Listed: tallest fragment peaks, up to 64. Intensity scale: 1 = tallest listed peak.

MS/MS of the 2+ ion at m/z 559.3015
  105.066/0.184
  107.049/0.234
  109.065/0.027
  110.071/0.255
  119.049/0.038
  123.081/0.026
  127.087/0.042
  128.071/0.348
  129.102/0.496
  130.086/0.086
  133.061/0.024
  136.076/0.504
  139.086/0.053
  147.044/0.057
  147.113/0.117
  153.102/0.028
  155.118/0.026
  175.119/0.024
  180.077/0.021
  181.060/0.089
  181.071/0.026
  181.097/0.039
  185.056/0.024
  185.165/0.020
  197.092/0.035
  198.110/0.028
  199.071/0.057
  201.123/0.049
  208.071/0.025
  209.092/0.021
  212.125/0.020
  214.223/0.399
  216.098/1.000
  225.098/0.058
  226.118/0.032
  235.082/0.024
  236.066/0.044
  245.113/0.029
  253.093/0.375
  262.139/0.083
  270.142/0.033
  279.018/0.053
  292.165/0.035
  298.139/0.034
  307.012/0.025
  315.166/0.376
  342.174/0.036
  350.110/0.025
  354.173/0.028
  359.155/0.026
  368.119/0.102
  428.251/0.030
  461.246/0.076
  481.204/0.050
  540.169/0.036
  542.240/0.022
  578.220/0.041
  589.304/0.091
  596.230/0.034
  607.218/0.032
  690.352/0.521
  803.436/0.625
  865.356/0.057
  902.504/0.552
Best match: SQVITQGTQR - very high, 99%
Formula: C45H80N16O17
Calculated monoisotopic mass: 1116.5887 Da
Bond coverage: 6 of 9
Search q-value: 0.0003
Species: Synechocystis sp.
Fragment ions:
y1+ 175.119
b2-NH3+ 199.071
b2+ 216.098
b3-NH3+ 298.139
b3+ 315.166
b4+ 428.251
y4+ 461.246
y5+ 589.304
y6+ 690.352
y7+ 803.436
y8+ 902.504

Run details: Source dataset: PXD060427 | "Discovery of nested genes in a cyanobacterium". Material from Synechocystis sp. PCC 6803 was analysed. The study combined ribosome profiling and deep proteomics to identify nested genes in the cyanobacterium Synechocystis sp. PCC 6803. FLAG-tagged proteins, including nested-gene products and their host-gene products, with sfGFP-FLAG as control, were expressed from a rhamnose-inducible plasmid and subjected to anti-FLAG co-immunoprecipitation in triplicate. Sample details: strain: PCC 6803 wild type; material: cells; genotype: wild type carrying rhamnose-inducible FLAG-tagged protein plasmid; medium: CD medium, high-density cultivation; time: 24 h after rhamnose induction; extract: anti-FLAG co-immunoprecipitation eluate. Proteolytic enzyme: trypsin. Data acquired on Q Exactive HF. Fragments with a clear isotope pattern were recalculated as singly charged ions.